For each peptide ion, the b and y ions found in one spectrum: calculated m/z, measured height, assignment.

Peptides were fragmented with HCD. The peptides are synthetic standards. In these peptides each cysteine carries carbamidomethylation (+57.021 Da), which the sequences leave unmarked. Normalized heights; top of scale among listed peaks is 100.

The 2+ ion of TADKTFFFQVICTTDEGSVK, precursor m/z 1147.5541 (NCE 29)
390.235;33 = y4
416.214;33 = b4
517.262;50 = b5
519.277;50 = y5
634.304;17 = y6
664.330;33 = b6
811.398;83 = b7
836.400;33 = y8
958.467;33 = b8
996.430;100 = y9
1003.998;50 = y17++
1061.512;33 = y18++
1086.526;33 = b9
1109.514;100 = y10
1185.594;33 = b10
1208.583;67 = y11
1298.678;33 = b11
1336.641;67 = y12
1483.710;100 = y13
1630.778;83 = y14
1777.847;50 = y15
1878.894;33 = y16

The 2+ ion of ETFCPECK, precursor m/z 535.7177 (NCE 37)
147.113;6 = y1
231.098;4 = b2
267.123;1 = y4++
307.143;67 = y2
347.138;4 = y5++
436.186;11 = y3
533.239;100 = y4
693.269;22 = y5
840.338;9 = y6
941.386;1 = y7

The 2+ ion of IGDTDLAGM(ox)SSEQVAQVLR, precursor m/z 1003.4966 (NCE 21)
175.119;33 = y1
288.203;33 = y2
387.271;33 = y3
515.330;33 = y4
586.367;67 = y5
615.298;33 = b6
686.336;67 = b7
1116.601;67 = y10
1320.658;100 = y12
1391.695;67 = y13